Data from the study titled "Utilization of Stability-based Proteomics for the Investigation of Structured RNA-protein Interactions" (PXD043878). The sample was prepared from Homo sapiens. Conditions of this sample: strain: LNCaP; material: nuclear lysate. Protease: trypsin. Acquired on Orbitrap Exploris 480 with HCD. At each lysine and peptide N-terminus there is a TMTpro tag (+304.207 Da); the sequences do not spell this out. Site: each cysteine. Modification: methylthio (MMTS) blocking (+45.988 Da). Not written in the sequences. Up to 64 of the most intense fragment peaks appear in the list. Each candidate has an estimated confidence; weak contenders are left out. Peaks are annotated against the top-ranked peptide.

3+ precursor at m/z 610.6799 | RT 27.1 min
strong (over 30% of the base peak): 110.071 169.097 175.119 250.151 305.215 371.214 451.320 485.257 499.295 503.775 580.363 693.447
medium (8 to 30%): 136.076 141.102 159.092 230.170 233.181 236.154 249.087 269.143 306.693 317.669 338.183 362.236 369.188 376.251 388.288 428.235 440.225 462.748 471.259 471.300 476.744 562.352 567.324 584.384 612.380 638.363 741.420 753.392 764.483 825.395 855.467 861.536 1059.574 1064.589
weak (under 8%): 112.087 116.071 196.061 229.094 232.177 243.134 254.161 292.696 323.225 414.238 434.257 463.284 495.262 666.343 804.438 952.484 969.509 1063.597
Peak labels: 451.320 = y1, 580.363 = y2, 693.447 = y3, 764.483 = y4, 861.536 = y5, 362.236 = b1, 499.295 = b2, 250.151 = b2^2+, 612.380 = b3, 306.693 = b3^2+, 741.420 = b4, 371.214 = b4^2+, 855.467 = b5, 428.235 = b5^2+, 969.509 = b6, 485.257 = b6^2+, 562.352 = y2-18, 952.484 = b6-17, 476.744 = b6-17^2+, 471.300 = a2, 584.384 = a3, 141.102 = int(PA-28), 169.097 = int(PA), 229.094 = int(NN), 243.134 = int(LE), 110.071 = immonium H, 305.215 = whole tag
Ranking:
1) GHLENNPALEK, probability 99%
Chemical formula: C68[13C]14H134N18[15N]4O24; Mass error: -6.2 ppm; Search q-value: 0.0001